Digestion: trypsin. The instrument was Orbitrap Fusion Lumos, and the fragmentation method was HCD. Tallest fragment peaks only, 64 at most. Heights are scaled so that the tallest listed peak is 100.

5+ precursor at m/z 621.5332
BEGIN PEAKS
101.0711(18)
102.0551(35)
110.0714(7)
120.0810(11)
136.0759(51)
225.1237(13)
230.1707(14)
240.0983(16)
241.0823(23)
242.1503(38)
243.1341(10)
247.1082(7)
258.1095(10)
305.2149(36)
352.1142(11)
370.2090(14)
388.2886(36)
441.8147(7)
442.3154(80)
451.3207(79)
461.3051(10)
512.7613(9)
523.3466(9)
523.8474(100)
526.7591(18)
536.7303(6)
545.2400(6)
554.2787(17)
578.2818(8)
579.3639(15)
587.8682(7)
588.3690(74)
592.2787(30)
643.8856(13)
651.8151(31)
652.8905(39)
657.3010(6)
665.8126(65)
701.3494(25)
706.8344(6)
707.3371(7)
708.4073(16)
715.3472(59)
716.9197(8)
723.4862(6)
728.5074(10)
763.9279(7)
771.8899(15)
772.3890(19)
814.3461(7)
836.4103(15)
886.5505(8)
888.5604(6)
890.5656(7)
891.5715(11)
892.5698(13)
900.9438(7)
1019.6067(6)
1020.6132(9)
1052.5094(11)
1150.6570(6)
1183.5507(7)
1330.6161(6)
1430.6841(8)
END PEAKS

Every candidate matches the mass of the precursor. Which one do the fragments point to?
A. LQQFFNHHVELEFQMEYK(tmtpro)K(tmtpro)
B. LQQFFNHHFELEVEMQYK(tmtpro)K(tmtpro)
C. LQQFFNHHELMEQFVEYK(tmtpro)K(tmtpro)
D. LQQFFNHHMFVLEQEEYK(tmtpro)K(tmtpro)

Best fit: D
Match counts for b and y ions: 8 for A, 8 for B, 8 for C and 17 for D.

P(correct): 0.99
Marked peaks:
523.8474: y3 2+
442.3154: y2 2+
451.3207: y1
588.3690: y4 2+
665.8126: b10 2+
715.3472: b11 2+
136.0759: imm. Y
652.8905: y5 2+
242.1503: b2
305.2149: whole tag
102.0551: imm. E
592.2787: b9 2+
772.3890: b12 2+ isotope
526.7591: b8 2+
101.0711: imm. Q
240.0983: int. EQ-H2O
708.4073: y6-NH3 2+
836.4103: b13 2+
579.3639: y4-H2O 2+
771.8899: b12 2+
370.2090: b3
225.1237: b2-NH3
643.8856: y5-H2O 2+
1052.5094: b8
120.0810: imm. F
258.1095: int. EQ
243.1341: int. LE
716.9197: y6 2+
110.0714: imm. H
1183.5507: b9
707.3371: b11-NH3 2+ isotope
657.3010: b10-NH3 2+
1330.6161: b10
706.8344: b11-NH3 2+